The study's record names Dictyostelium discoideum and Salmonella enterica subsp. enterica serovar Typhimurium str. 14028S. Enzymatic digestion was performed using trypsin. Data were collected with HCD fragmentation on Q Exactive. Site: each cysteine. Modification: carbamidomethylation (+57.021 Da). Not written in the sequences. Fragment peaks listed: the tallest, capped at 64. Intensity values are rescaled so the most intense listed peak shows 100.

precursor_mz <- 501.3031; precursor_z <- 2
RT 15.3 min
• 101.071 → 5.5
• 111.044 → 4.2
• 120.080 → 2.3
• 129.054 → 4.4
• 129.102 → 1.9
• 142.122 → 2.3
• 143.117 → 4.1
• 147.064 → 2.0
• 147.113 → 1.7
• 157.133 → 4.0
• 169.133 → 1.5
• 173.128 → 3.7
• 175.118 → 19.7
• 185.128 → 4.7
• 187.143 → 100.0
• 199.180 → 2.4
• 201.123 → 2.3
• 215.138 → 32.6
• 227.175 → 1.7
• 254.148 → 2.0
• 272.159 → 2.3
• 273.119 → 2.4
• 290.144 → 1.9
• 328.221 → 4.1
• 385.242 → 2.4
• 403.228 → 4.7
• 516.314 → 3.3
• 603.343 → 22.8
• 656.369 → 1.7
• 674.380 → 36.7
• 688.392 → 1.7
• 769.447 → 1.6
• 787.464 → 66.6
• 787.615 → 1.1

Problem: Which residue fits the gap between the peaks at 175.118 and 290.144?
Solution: Gap 115.026: aspartate (D), residue mass 115.027.

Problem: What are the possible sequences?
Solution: TIIASLIDR - 99%

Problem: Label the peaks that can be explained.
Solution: 157.133: int. IA-CO | 173.128: int. SL-CO | 175.118: y1 | 185.128: int. IA | 187.143: a2 | 199.180: int. II-CO | 201.123: int. SL | 215.138: b2 | 227.175: int. II | 254.148: int. IAS-H2O | 272.159: int. IAS | 273.119: y2-NH3 | 290.144: y2 | 328.221: b3 | 385.242: int. IIAS | 403.228: y3 | 516.314: y4 | 603.343: y5 | 656.369: y6-H2O | 674.380: y6 | 769.447: y7-H2O | 787.464: y7